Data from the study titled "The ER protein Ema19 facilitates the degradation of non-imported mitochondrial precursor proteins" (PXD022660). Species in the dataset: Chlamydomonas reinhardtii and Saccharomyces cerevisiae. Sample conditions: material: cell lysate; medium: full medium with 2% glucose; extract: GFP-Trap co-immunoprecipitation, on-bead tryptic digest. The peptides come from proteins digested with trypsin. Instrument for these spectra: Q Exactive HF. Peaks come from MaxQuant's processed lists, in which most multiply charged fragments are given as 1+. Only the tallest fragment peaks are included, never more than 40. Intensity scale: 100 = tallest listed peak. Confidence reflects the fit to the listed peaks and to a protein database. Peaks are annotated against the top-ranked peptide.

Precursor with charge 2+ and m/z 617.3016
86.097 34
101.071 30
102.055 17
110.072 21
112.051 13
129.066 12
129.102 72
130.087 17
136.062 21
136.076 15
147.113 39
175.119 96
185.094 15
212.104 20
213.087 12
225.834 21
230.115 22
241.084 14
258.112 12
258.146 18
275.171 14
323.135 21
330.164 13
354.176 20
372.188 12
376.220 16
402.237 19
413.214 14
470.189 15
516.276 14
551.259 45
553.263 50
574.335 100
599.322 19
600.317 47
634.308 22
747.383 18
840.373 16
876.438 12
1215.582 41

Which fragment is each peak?
129.102 -> y1-18 | 553.263 -> y9^2 | 147.113 -> y1 | 86.097 -> immonium L/I | 101.071 -> a1 | 230.115 -> b2 | 634.308 -> y5 | 212.104 -> b2-18 | 258.146 -> y2-17 | 747.383 -> y6 | 102.055 -> immonium E | 130.087 -> y1-17 | 376.220 -> y3 | 840.373 -> b7-18 | 470.189 -> b4-17 | 275.171 -> y2 | 213.087 -> b2-17 | 876.438 -> y7

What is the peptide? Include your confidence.
QTQELEETQK
How sure: near certain

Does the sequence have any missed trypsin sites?
Zero missed sites.

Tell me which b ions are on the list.
b2.

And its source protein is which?
Chromosome transmission fidelity protein 18 (CTF18, P49956, Saccharomyces cerevisiae), residues 690 to 699.